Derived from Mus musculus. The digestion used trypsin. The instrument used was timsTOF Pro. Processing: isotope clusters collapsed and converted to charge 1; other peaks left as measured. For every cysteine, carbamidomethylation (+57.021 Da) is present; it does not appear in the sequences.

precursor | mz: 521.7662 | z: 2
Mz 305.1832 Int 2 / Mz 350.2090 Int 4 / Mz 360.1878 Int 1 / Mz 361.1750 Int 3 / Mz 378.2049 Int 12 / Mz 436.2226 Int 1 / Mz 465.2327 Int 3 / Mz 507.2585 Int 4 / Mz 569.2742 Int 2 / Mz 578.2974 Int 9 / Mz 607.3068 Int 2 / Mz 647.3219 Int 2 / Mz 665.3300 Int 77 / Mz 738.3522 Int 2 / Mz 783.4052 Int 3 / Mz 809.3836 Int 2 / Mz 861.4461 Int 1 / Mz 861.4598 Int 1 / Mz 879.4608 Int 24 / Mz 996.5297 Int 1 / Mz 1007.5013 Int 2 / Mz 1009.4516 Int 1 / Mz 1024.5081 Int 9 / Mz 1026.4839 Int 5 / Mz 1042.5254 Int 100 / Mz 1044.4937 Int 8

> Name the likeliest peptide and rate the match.
YK[+86.0368]SAAMASK
ID confidence: 90%

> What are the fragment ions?
305.18 = y3, 436.22 = y4, 507.26 = y5, 578.30 = y6, 665.33 = y7, 879.46 = y8, 378.20 = b2, 465.23 = b3, 607.31 = b5, 738.35 = b6, 809.38 = b7, 647.32 = y7-18, 861.45 = y8-18, 360.19 = b2-18, 361.18 = b2-17, 350.21 = a2, 1042.53 = prec